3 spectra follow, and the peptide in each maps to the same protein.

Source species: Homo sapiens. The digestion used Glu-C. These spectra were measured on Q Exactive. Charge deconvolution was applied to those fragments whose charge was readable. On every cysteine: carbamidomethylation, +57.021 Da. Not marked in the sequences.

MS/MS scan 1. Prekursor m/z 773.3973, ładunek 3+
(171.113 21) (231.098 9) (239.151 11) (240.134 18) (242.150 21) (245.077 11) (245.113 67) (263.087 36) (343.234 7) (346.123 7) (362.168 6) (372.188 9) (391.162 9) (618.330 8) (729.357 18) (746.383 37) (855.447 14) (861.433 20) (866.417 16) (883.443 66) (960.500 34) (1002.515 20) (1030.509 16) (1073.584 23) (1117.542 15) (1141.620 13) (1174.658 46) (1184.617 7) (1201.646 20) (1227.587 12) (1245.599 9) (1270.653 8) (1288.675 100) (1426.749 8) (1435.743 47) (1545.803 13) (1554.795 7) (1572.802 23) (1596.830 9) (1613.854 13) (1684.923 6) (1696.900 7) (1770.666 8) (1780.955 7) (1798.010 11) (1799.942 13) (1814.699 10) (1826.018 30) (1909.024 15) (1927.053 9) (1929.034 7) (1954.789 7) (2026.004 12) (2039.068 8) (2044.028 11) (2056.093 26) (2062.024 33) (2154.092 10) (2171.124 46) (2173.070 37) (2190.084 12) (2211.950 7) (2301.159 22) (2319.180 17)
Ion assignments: y2 (263.09) | y7 (861.43) | y8 (960.50) | y9 (1073.58) | y10 (1201.65) | y11 (1288.68) | y12 (1435.74) | y13 (1572.80) | y15 (1799.94) | y17 (2062.02) | y18 (2190.08) | b3 (372.19) | b5 (618.33) | b6 (746.38) | b7 (883.44) | b8 (1030.51) | b9 (1117.54) | b10 (1245.60) | b13 (1613.85) | b15 (1826.02) | b16 (1927.05) | b17 (2056.09) | b18 (2171.12) | y2-H2O (245.08) | y10-NH3 (1184.62) | y11-H2O (1270.65) | y13-H2O (1554.80) | y17-H2O (2044.03) | y18-NH3 (2173.07) | b2-H2O (239.15) | b2-NH3 (240.13) | b6-NH3 (729.36) | b7-NH3 (866.42) | b10-H2O (1227.59) | b13-NH3 (1596.83) | b17-NH3 (2039.07) | b18-NH3 (2154.09) | a7 (855.45) | a8 (1002.52) | a15 (1798.01) | int TE (231.10) | int QI (242.15) | int TED (346.12) | int DFV (362.17) | int QDF (391.16)
Shortlist:
1) KQDFVQHFSQIVRVLTEDE 99%

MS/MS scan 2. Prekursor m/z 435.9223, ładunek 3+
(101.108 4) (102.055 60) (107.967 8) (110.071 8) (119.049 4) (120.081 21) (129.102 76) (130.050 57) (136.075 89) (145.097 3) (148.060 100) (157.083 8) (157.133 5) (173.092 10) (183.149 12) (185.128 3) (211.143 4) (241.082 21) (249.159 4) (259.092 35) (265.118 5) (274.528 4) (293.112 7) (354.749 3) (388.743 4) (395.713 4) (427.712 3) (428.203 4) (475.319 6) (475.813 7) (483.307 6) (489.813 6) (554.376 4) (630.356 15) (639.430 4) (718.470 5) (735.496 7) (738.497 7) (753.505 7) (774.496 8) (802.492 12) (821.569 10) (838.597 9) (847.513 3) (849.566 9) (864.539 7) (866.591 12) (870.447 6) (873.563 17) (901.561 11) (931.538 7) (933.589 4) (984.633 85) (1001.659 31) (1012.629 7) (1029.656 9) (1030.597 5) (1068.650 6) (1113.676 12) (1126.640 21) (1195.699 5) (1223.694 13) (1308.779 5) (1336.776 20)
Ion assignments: y1 (148.06) | b5 (554.38) | b7 (753.51) | b8 (866.59) | b9 (1029.66) | y1-H2O (130.05) | y2-H2O (259.09) | b2-NH3 (211.14) | b7-H2O (735.50) | b8-NH3 (849.57) | b9-NH3 (1012.63) | a1 (101.11) | a8 (838.60) | a9 (1001.66) | immonium E (102.06) | immonium Y (136.08)
Shortlist:
1) KVARVKALYEE 99%

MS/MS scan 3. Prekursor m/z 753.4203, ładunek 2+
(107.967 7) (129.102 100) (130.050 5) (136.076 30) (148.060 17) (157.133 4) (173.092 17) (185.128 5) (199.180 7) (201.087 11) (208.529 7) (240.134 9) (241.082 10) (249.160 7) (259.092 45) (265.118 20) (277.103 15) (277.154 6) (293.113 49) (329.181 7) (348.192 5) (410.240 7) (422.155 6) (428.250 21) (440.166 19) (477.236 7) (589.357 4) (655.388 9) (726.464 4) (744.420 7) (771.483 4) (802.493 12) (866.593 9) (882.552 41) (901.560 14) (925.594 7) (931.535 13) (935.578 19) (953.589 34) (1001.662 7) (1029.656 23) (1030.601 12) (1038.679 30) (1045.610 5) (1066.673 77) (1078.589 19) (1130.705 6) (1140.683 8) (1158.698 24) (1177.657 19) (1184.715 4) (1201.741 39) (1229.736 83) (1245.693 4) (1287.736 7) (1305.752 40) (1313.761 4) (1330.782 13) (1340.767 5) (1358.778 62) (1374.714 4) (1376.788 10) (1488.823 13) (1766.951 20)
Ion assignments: y1 (148.06) | y2 (277.10) | y3 (440.17) | y9 (1078.59) | y10 (1177.66) | y11 (1305.75) | b2 (201.09) | b3 (329.18) | b4 (428.25) | b6 (655.39) | b8 (882.55) | b9 (953.59) | b10 (1066.67) | b11 (1229.74) | b12 (1358.78) | y1-H2O (130.05) | y2-H2O (259.09) | y3-H2O (422.16) | y11-H2O (1287.74) | b4-H2O (410.24) | b9-H2O (935.58) | b12-H2O (1340.77) | a2 (173.09) | a9 (925.59) | a10 (1038.68) | a11 (1201.74) | a12 (1330.78) | parent-H2O 2+ (744.42) | int AL-CO (157.13) | int AL (185.13) | int LY-CO (249.16) | int YE-CO (265.12) | int LY (277.15) | int YE (293.11) | int ALY (348.19) | int ALYE (477.24) | immonium Y (136.08)
Shortlist:
1) AEKVARVKALYEE 99%

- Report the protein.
  Farnesyl pyrophosphate synthase (FDPS, P14324).

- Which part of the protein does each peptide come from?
  KQDFVQHFSQIVRVLTEDE (80-98), AEKVARVKALYEE (361-373), KVARVKALYEE (363-373).

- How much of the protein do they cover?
  Out of 419 residues, 32; that is 8%.